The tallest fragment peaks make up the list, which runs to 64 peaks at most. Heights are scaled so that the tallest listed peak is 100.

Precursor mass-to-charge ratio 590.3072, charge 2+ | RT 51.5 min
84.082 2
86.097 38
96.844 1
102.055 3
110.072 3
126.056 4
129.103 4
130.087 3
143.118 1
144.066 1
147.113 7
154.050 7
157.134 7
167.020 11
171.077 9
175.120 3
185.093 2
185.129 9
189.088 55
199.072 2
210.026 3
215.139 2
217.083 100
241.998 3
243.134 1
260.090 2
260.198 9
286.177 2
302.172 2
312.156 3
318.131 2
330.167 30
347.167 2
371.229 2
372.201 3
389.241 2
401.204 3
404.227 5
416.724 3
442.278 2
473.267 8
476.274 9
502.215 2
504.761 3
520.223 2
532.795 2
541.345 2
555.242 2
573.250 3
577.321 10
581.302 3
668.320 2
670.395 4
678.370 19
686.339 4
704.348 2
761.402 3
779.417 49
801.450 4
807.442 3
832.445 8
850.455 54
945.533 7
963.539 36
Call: SELATTTSELK
Confidence in the match: 0.99
Competing matches: none close
Molecular formula: C49H86N12O21
Error: -2.7 ppm
Intensity explained: 85%
Bond coverage: 9 of 10
Observed mass: 1178.600 Da
Matched peaks: 147.113: y1+, 260.198: y2+, 389.241: y3+, 476.274: y4+, 577.321: y5+, 678.370: y6+, 779.417: y7+, 850.455: y8+, 963.539: y9+, 217.083: b2+, 330.167: b3+, 401.204: b4+, 704.348: b7+, 129.103: y1-H2O+, 130.087: y1-NH3+, 371.229: y3-H2O+, 761.402: y7-H2O+, 832.445: y8-H2O+, 416.724: y8-H2O++, 945.533: y9-H2O+, 473.267: y9-H2O++, 199.072: b2-H2O+, 312.156: b3-H2O+, 686.339: b7-H2O+, 189.088: a2+, 302.172: a3+, 581.302: p-H2O++, 157.134: internal-LA-CO, 185.129: internal-LA, 215.139: internal-EL-CO, 243.134: internal-EL, 286.177: internal-LAT, 318.131: internal-TSE, 84.082: imm(K-NH3), 86.097: imm(L/I), 102.055: imm(E)

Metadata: Digestion enzyme: trypsin. Instrument for these spectra: Q Exactive.